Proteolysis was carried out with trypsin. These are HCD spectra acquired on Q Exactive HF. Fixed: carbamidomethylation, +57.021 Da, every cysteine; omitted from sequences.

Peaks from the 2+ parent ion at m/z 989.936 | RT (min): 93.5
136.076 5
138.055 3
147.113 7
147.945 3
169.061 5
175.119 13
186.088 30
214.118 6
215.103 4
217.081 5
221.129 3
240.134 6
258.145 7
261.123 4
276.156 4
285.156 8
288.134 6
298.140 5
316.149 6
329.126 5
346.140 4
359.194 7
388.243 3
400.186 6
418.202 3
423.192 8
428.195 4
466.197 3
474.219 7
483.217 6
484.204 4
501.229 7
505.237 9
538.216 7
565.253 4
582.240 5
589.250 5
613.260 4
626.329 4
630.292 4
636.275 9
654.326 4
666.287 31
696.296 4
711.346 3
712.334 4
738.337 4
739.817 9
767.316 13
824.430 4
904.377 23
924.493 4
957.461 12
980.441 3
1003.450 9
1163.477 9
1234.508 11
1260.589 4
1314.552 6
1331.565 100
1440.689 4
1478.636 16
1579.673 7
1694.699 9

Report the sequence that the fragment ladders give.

The precursor's neutral mass is 1977.857 Da, given m/z 989.936 and charge 2+.

y ladder, starting at 19.018 for water plus a proton, read from the C-terminus:
y1 175.119: +156.101 = R
y3 418.202: +243.083 = a mass that would fit D + Q, or E + N, or G + W
y4 505.237: +87.035 = S
y5 636.275: +131.038 = M
y6 767.316: +131.041 = M
y7 904.377: +137.061 = H
y8 1003.450: +99.073 = V
y9 1163.477: +160.027 = C(+57.02)
y10 1234.508: +71.031 = A
y11 1331.565: +97.057 = P
y12 1478.636: +147.071 = F
y13 1579.673: +101.037 = T
y14 1694.699: +115.026 = D
Intact peptide (MH+) less the final y ion: 284.17 = a mass that would fit Q + R

Reading the b ions from the N-terminus, with a proton (1.007) as the start:
b2 186.088: +185.081 = a mass that would fit A + N, or G + Q
b3 285.156: +99.068 = V
b4 400.186: +115.030 = D
b5 501.229: +101.043 = T

Putting the steps together: [gap 185.081]VDTFPACVHMMS[gap 243.083]R. This is not a full sequence.

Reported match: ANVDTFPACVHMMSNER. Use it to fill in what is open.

- AN: calculated 185.080, observed 185.081
- NE: calculated 243.086, observed 243.083
Peptide mass: 1977.850 Da (calculated).

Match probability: 0.99
Interpreted peaks:
169.06 → b2-NH3
175.12 → y1
186.09 → b2
214.12 → int. NV
215.10 → int. VD
217.08 → int. DT
285.16 → b3
298.14 → int. VDT-H2O
316.15 → int. VDT
329.13 → int. PAC
400.19 → b4
418.20 → y3
428.20 → int. PACV
483.22 → b5-H2O
484.20 → b5-NH3
501.23 → b5
505.24 → y4
565.25 → int. PACVH
582.24 → y9²⁺
630.29 → b6-H2O
636.28 → y5
666.29 → y11²⁺
696.30 → int. PACVHM
739.82 → y12²⁺
767.32 → y6
904.38 → y7
1003.45 → y8
1163.48 → y9
1234.51 → y10
1314.55 → y11-NH3
1331.57 → y11
1478.64 → y12
1579.67 → y13
1694.70 → y14